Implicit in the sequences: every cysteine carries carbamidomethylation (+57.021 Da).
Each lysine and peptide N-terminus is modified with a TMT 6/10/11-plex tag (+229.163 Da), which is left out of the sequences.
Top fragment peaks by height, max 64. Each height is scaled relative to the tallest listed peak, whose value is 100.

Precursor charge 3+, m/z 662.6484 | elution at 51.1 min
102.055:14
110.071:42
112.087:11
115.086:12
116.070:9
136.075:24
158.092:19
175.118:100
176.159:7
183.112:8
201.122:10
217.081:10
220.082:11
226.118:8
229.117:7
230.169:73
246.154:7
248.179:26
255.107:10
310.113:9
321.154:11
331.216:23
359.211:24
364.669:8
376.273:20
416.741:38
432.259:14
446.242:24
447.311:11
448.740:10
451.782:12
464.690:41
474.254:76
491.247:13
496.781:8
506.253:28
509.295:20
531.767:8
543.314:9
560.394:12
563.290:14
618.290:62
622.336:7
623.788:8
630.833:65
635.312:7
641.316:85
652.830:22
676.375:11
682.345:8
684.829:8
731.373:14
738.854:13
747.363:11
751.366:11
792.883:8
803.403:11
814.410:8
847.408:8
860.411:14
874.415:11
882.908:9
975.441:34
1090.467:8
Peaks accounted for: y1 at 175.118, y7 2+ at 448.740, y8 2+ at 506.253, y11 2+ at 684.829, b1 at 331.216, b2 at 446.242, b4 at 618.290, b5 at 731.373, b6 at 860.411, b7 at 975.441, b8 at 1090.467, b9 2+ at 623.788, b12 2+ at 751.366, y1-NH3 at 158.092, imm E at 102.055, imm R-NH3 at 112.087, cleaved tag at 230.169
Proposed sequence: TDGDIEDDRLAAM[Dioxidation]FR
Estimated probability: 90%
Elemental formula: C79[13C]4H133N22[15N]O31S
Theoretical neutral mass: 1984.9363 Da
Matched intensity: 36%
Protein's organism: Mus musculus
Order taken from the database: G3-D4, L10-A12, M13-F14

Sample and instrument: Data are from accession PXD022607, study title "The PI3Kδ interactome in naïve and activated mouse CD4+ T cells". In terms of species, the sample is from Mus musculus. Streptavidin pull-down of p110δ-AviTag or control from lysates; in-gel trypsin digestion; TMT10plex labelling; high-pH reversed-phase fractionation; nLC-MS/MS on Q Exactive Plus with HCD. Peptides were generated by digestion with trypsin. Instrument and fragmentation method: Q Exactive Plus, HCD.